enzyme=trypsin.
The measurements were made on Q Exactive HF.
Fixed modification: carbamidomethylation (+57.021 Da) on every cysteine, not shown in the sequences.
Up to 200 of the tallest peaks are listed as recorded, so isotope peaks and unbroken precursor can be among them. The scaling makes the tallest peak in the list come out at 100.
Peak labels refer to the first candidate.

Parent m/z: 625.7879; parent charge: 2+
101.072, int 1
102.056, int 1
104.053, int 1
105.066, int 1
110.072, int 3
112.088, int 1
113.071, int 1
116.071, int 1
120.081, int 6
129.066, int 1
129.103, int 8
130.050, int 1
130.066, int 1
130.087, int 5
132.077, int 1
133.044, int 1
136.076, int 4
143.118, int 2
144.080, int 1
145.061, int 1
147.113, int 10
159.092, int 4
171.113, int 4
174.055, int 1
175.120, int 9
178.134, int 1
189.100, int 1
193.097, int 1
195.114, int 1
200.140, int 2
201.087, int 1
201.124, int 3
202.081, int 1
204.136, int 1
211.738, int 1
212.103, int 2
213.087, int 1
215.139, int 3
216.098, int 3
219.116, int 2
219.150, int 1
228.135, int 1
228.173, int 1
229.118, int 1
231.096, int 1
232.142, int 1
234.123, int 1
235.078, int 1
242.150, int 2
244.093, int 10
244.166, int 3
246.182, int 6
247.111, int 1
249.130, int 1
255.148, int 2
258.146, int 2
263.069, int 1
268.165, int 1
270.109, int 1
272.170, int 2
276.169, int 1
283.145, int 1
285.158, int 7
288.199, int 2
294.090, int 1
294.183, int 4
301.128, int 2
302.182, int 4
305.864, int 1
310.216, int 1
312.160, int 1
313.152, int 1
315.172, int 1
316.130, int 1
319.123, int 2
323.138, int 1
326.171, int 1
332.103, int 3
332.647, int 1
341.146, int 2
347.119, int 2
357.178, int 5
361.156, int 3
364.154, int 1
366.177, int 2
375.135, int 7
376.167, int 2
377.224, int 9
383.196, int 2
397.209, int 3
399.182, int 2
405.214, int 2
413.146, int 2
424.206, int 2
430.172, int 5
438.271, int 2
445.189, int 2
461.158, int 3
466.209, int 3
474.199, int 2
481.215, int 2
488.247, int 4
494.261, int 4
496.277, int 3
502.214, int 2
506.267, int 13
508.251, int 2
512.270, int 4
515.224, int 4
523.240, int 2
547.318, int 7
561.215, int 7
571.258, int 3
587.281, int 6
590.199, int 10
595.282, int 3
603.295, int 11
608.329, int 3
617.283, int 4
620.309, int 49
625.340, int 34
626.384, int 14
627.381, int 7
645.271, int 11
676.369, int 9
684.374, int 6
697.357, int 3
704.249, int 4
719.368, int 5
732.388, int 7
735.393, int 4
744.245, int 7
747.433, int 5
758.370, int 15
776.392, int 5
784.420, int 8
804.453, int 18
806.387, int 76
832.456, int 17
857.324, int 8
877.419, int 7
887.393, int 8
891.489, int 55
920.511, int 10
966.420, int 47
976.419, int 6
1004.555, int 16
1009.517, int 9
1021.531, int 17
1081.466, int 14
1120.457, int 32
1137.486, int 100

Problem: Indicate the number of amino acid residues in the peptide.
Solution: It contains 10 residues.

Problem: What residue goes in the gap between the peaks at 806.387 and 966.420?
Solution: They sit 160.033 apart, and that matches cysteine (C) with carbamidomethylation (residue mass 160.031).

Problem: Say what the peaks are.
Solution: immonium E (102.056), immonium M (104.053), y1-H2O (129.103), y1-NH3 (130.087), immonium C(cam) (133.044), a2 (143.118), y1 (147.113), immonium W (159.092), b2 (171.113), internal NE-CO (216.098), y2-H2O (228.173), internal NE (244.093), y2 (246.182), b3 (285.158), internal WN (301.128), internal CW-CO (319.123), internal GNC (332.103), internal CW (347.119), internal NEM (375.135), y3 (377.224), internal WNE (430.172), b4 (445.189), y4 (506.267), internal WNEM (561.215), y5 (620.309), y6 (806.387), b7-NH3 (857.324), y7 (966.420), y9-NH3 (1120.457), y9 (1137.486)

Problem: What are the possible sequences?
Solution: LGNCWNEMVK
Confidence: confident

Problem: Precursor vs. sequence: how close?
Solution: Taking 625.7865 as the calculated m/z, the error equals +2.3 ppm.

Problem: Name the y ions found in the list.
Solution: y1, y2, y3, y4, y5, y6, y7 and y9.

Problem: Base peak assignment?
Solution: m/z 1137.486 corresponds to y9, i.e. the last 9 residues (GNCWNEMVK), charge 1+.